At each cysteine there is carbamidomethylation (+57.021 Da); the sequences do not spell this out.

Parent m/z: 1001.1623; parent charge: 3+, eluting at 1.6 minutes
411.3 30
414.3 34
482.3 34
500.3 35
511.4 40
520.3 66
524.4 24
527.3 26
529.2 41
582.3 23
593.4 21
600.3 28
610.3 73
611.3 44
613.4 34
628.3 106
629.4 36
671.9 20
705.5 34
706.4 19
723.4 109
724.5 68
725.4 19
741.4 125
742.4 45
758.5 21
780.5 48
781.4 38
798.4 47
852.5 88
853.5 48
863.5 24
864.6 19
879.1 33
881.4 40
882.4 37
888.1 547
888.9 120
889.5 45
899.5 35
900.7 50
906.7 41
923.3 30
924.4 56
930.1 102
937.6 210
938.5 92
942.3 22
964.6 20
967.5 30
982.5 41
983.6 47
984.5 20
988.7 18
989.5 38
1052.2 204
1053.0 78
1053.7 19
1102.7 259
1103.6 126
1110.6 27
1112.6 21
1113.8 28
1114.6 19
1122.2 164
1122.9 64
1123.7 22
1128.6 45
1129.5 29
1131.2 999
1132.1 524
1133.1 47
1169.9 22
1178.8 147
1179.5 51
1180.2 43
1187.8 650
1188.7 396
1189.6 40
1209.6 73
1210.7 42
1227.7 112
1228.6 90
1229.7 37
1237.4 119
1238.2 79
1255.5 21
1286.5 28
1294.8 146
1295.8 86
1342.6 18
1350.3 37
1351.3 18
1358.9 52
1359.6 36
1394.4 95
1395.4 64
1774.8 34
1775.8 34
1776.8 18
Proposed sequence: TLAQDVLGTTQVPYGDEVFDFGKPFEK
Confidence: 99%
Next best: none
Modifications: none
Monoisotopic mass: 3000.4757 Da
Precursor mass error: -3.5 ppm
Intensity explained: 63%
Bond coverage: 15 of 26
Assignments: 414.3 = b4 | 520.3 = y4 | 529.2 = b5 | 610.3 = b6-H2O | 628.3 = b6 | 629.4 = b6 isotope | 705.5 = y6 | 706.4 = y6 isotope | 723.4 = b7-H2O | 741.4 = b7 | 742.4 = b7 isotope | 780.5 = b8-H2O | 798.4 = b8 | 852.5 = y7 | 853.5 = y7 isotope | 881.4 = b9-H2O | 888.1 = y15^2+ | 899.5 = b9 | 930.1 = y25^3+ | 937.6 = y16^2+ | 967.5 = y8 | 982.5 = b10-H2O | 983.6 = b10-NH3 | 984.5 = b10-NH3 isotope | 1052.2 = y18^2+ | 1102.7 = y19^2+ | 1110.6 = b11-H2O | 1122.2 = y20-H2O^2+ | 1128.6 = b11 | 1129.5 = b11 isotope | 1131.2 = y20^2+ | 1178.8 = y21-H2O^2+ | 1187.8 = y21^2+ | 1209.6 = b12-H2O | 1227.7 = b12 | 1228.6 = b12 isotope | 1237.4 = y22^2+ | 1294.8 = y23^2+ | 1342.6 = y11 | 1358.9 = y24^2+ | 1394.4 = y25^2+ | 1774.8 = y15 | 1775.8 = y15 isotope

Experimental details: Cleavage enzyme: trypsin. The mass spectrometer was LTQ Orbitrap Velos. Fragments were measured at unit resolution, so match them within 0.5 m/z.